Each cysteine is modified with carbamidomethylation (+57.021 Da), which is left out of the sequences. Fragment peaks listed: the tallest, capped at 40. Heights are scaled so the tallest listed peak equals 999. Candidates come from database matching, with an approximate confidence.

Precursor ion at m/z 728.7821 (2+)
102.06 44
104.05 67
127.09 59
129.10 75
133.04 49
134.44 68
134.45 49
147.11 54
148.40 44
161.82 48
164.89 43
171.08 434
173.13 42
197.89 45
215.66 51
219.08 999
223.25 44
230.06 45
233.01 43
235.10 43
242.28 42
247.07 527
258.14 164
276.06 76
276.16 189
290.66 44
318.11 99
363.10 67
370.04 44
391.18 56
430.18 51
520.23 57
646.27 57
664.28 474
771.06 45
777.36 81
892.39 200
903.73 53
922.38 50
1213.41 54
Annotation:
y1: 147.11
y2: 276.16
y3: 391.18
y4: 520.23
y6: 664.28
y7: 777.36
y8: 892.39
b2: 247.07
b3: 318.11
y1-H2O: 129.10
y2-H2O: 258.14
y6-H2O: 646.27
a2: 219.08
int. CD: 276.06
int. SCD: 363.10
immonium E: 102.06
immonium M: 104.05
immonium C(cam): 133.04
Candidates:
#1 DMASCDIGSEDEK, 0.99
Modifications: only the fixed ones; Formula: C55H89N15O27S2; Precursor error: +0.2 ppm; Share of listed intensity explained: 70%; Cleavages seen: 9 of 12; Measured neutral mass: 1455.550 Da

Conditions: Taxonomy: Mus musculus. Recorded for this sample: fraction: SAX fraction pH 3. Proteolysis was carried out with trypsin. Fragmentation method: HCD.